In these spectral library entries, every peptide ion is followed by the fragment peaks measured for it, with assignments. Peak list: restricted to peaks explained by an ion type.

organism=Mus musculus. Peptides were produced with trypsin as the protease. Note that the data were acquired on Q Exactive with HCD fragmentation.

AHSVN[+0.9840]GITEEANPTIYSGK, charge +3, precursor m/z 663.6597
m/z 147.11 (I=8) = y1,
m/z 199.11 (I=7) = internal-PT,
m/z 204.13 (I=7) = y2,
m/z 209.10 (I=14) = b2,
m/z 212.10 (I=7) = internal-NP,
m/z 213.09 (I=11) = internal-TE-H2O,
m/z 231.10 (I=16) = internal-TE,
m/z 259.09 (I=8) = internal-EE,
m/z 286.14 (I=6) = internal-N[+0.9840]GI,
m/z 291.17 (I=33) = y3,
m/z 377.19 (I=9) = b4-H2O,
m/z 383.21 (I=28) = y7^2+,
m/z 446.71 (I=8) = b9-H2O^2+,
m/z 454.23 (I=47) = y4,
m/z 567.25 (I=18) = b6,
m/z 680.34 (I=42) = b7,
m/z 763.38 (I=14) = b8-H2O,
m/z 765.41 (I=100) = y7,
m/z 781.38 (I=10) = b8,
m/z 879.46 (I=43) = y8,
m/z 910.42 (I=33) = b9,
m/z 950.50 (I=14) = y9,
m/z 1039.49 (I=9) = b10
Confidence: 0.95

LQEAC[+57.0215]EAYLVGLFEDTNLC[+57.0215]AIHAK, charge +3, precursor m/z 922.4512
m/z 209.10 (I=14) = internal-HA,
m/z 218.15 (I=12) = y2,
m/z 225.12 (I=27) = b2-NH3,
m/z 232.08 (I=7) = internal-AC[+57.0215],
m/z 242.15 (I=72) = b2,
m/z 258.11 (I=10) = internal-QE,
m/z 270.18 (I=8) = internal-LVG,
m/z 277.12 (I=8) = internal-FE,
m/z 290.08 (I=13) = internal-C[+57.0215]E,
m/z 329.15 (I=12) = internal-QEA,
m/z 343.11 (I=10) = internal-EAC[+57.0215]-H2O,
m/z 348.19 (I=8) = internal-AYL,
m/z 355.21 (I=47) = y3,
m/z 361.12 (I=37) = internal-EAC[+57.0215],
m/z 364.15 (I=9) = internal-EAY,
m/z 371.19 (I=27) = b3,
m/z 392.14 (I=7) = internal-FED,
m/z 432.15 (I=9) = internal-AC[+57.0215]EA,
m/z 442.23 (I=12) = b4,
m/z 468.29 (I=18) = y4,
m/z 524.18 (I=9) = internal-C[+57.0215]EAY,
m/z 539.33 (I=20) = y5,
m/z 699.36 (I=33) = y6,
m/z 709.84 (I=11) = y12^2+,
m/z 794.89 (I=9) = y14^2+,
m/z 802.34 (I=17) = b7,
m/z 812.44 (I=20) = y7,
m/z 900.97 (I=8) = y16^2+,
m/z 926.49 (I=25) = y8,
m/z 937.41 (I=9) = a8,
m/z 965.40 (I=36) = b8,
m/z 1027.54 (I=34) = y9,
m/z 1078.49 (I=18) = b9,
m/z 1125.53 (I=9) = y10-NH3,
m/z 1142.56 (I=43) = y10,
m/z 1162.55 (I=7) = y20^2+,
m/z 1234.58 (I=16) = b11,
m/z 1253.59 (I=12) = y11-H2O,
m/z 1254.60 (I=12) = y11-H2O isotope,
m/z 1262.60 (I=8) = y22^2+,
m/z 1271.61 (I=59) = y11,
m/z 1401.64 (I=7) = y12-NH3,
m/z 1418.68 (I=77) = y12,
m/z 1531.76 (I=16) = y13,
m/z 1570.77 (I=7) = y14-H2O,
m/z 1588.78 (I=100) = y14,
m/z 1687.86 (I=34) = y15,
m/z 1800.94 (I=16) = y16
Confidence: 0.99

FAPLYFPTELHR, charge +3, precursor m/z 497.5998
m/z 110.07 (I=5) = immonium H,
m/z 120.08 (I=100) = immonium F,
m/z 136.08 (I=7) = immonium Y,
m/z 175.12 (I=24) = y1,
m/z 183.15 (I=32) = internal-PL-CO,
m/z 191.12 (I=19) = a2,
m/z 211.14 (I=28) = internal-PL,
m/z 219.11 (I=8) = b2,
m/z 312.18 (I=8) = y2,
m/z 374.21 (I=18) = internal-PLY,
m/z 376.71 (I=17) = y6^2+,
m/z 425.26 (I=8) = y3,
m/z 521.28 (I=7) = internal-PLYF,
m/z 554.31 (I=7) = y4,
m/z 655.36 (I=5) = y5,
m/z 734.39 (I=5) = y6-H2O,
m/z 752.41 (I=38) = y6,
m/z 899.49 (I=9) = y7,
m/z 1062.53 (I=6) = y8,
m/z 1063.54 (I=7) = y8 isotope
Confidence: 0.99

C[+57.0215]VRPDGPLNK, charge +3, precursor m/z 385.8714
m/z 84.08 (I=45) = immonium K-NH3,
m/z 86.10 (I=100) = immonium L/I,
m/z 87.06 (I=9) = immonium N,
m/z 112.09 (I=9) = immonium R-NH3,
m/z 129.10 (I=47) = y1-H2O,
m/z 130.09 (I=21) = y1-NH3,
m/z 131.08 (I=27) = y2^2+,
m/z 133.04 (I=18) = a1,
m/z 147.11 (I=31) = y1,
m/z 232.11 (I=12) = a2,
m/z 261.16 (I=6) = y2,
m/z 369.19 (I=6) = internal-RPD,
m/z 374.24 (I=6) = y3,
m/z 399.18 (I=7) = b3-NH3,
m/z 448.75 (I=8) = y8^2+,
m/z 498.28 (I=7) = y9^2+,
m/z 685.31 (I=12) = b6
Confidence: 0.99

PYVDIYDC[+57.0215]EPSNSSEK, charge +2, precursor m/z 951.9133
m/z 136.08 (I=7) = immonium Y,
m/z 147.11 (I=5) = y1,
m/z 233.13 (I=79) = a2,
m/z 261.12 (I=89) = b2,
m/z 360.19 (I=22) = b3,
m/z 363.18 (I=5) = y3,
m/z 378.17 (I=6) = internal-YVD,
m/z 450.22 (I=8) = y4,
m/z 475.22 (I=100) = b4,
m/z 560.31 (I=21) = a5,
m/z 588.30 (I=20) = b5,
m/z 748.35 (I=76) = y7,
m/z 751.36 (I=6) = b6,
m/z 877.38 (I=16) = y8,
m/z 1037.42 (I=25) = y9,
m/z 1152.45 (I=47) = y10,
m/z 1315.51 (I=94) = y11,
m/z 1428.59 (I=15) = y12,
m/z 1543.63 (I=37) = y13,
m/z 1642.70 (I=24) = y14
Confidence: 0.99